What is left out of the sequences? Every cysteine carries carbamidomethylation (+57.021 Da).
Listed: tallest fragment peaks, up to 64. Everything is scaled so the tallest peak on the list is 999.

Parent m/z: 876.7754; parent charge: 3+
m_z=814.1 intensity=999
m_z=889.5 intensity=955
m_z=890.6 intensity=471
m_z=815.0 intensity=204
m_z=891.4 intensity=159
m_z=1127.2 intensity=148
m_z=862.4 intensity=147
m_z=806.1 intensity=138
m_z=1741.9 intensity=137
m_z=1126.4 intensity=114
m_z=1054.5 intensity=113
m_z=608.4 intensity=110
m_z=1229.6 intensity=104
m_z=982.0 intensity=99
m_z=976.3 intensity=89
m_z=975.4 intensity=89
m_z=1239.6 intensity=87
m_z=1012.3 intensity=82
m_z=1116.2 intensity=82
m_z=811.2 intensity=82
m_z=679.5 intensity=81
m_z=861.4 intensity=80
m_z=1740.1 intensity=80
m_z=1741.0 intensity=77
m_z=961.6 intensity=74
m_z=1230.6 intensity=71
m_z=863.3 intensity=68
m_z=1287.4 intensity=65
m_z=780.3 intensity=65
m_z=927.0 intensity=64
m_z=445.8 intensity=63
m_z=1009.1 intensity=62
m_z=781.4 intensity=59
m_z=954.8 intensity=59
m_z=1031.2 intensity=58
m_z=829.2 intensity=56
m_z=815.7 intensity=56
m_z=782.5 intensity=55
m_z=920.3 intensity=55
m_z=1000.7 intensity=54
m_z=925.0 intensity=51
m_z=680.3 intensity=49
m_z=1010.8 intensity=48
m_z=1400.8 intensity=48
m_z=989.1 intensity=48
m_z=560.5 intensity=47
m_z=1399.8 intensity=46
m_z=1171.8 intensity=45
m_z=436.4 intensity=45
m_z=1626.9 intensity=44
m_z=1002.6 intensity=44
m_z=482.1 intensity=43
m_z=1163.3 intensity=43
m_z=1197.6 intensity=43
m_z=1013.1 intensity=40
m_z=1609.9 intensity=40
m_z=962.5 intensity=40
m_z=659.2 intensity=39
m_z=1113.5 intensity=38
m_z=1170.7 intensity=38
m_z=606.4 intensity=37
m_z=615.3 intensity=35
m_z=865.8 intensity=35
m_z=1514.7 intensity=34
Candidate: YANMDALETGYGINLLPLATFANR 0.90
Mods: none; Theoretical neutral mass: 2627.3054 Da; Precursor mass error: -0.4 ppm; Intensity explained: 50%; Backbone bonds with an ion: 8 of 23; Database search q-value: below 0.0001; Taxon: Eubacterium limosum
Marked peaks: 814.1 b15(2+); 889.5 y8; 890.6 y8 M+1; 1126.4 b21-H2O(2+); 608.4 y5; 1229.6 b11; 982.0 y18(2+); 975.4 b18(2+); 679.5 y6; 861.4 y16(2+) or b16-H2O(2+); 1230.6 b11 M+1; 1626.9 b15; 1197.6 y22(2+); 1609.9 b15-NH3; 1170.7 b22(2+)

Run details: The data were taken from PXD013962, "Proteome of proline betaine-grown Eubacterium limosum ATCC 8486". Origin (species): Eubacterium limosum. Sample details: strain: ATCC 8486; material: cells; medium: defined medium with 50 mM proline betaine; treatment: growth substrate proline betaine. Protein digestion was performed with trypsin. Instrument of acquisition: Orbitrap Fusion. The fragment scans are low resolution (about ±0.5 m/z).